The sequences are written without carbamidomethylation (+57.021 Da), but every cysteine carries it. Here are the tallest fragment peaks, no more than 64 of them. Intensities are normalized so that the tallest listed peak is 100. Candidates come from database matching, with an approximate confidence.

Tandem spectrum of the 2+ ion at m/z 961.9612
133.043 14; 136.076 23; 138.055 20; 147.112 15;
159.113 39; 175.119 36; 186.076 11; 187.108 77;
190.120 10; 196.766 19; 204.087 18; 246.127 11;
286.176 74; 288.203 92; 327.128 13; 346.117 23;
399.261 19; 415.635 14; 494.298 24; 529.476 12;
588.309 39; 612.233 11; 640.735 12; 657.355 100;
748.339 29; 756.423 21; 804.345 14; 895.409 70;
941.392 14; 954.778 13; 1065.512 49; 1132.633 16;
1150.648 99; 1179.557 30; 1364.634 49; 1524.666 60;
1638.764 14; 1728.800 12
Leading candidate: SVVICGQNGIFCGGADIR, 99%
Formula: C80H131N25O26S2
Monoisotopic mass: 1921.9139 Da
Intensity explained: 58%
Cleavages seen: 11 of 17
Protein's organism: Dicentrarchus labrax
Annotation:
m/z 133.043: immonium C(cam)
m/z 159.113: a2
m/z 175.119: y1
m/z 187.108: b2
m/z 286.176: b3
m/z 288.203: y2
m/z 346.117: int. CGQ
m/z 399.261: b4
m/z 588.309: y6
m/z 748.339: y7
m/z 895.409: y8
m/z 1065.512: y10
m/z 1179.557: y11
m/z 1364.634: y13
m/z 1524.666: y14

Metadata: Source species: Dicentrarchus labrax. The sample: material: liver; time: 85 days of feeding. Proteolysis was carried out with trypsin. The mass spectrometer was Q Exactive.